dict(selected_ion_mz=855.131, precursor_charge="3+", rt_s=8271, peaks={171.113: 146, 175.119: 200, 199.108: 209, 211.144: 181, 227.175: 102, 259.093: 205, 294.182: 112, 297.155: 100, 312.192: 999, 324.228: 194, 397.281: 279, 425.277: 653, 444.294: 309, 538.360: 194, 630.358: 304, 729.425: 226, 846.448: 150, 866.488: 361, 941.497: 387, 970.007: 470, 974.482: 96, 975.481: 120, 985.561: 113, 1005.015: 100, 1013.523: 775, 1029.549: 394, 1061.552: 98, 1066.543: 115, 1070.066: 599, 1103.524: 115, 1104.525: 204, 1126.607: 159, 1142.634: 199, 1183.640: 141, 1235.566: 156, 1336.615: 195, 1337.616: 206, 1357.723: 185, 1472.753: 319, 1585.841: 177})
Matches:
1) TPLIISGPAQIDSQIYHVADAVVR: almost certain
Elemental formula: C115H187N31O35; Theoretical neutral mass: 2562.3806 Da; Explained intensity: 82%; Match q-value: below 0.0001; Organism: Aquifex aeolicus
Annotated peaks: 171.113: a2, 175.119: y1, 199.108: b2, 211.144: int(PL), 227.175: int(LI), 294.182: b3-H2O, 297.155: int(PAQ), 312.192: b3, 324.228: int(PLI), 397.281: a4, 425.277: b4, 444.294: y4, 538.360: b5, 630.358: y6, 729.425: y7, 866.488: y8, 941.497: y17 2+, 970.007: y18 2+, 1005.015: y19-NH3 2+, 1013.523: y19 2+, 1029.549: y9, 1061.552: y20-NH3 2+, 1070.066: y20 2+, 1126.607: y21 2+, 1142.634: y10, 1357.723: y12, 1472.753: y13, 1585.841: y14

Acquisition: Derived from Aquifex aeolicus. Recorded for this sample: strain: VF5; material: cells; medium: SME mineral medium with thiosulfate under H2/CO2; time: late exponential phase; extract: total protein extract (5% SDS), S-Trap digestion. Proteins were cut into peptides with trypsin. Mass spectrometer Q Exactive, fragmentation HCD.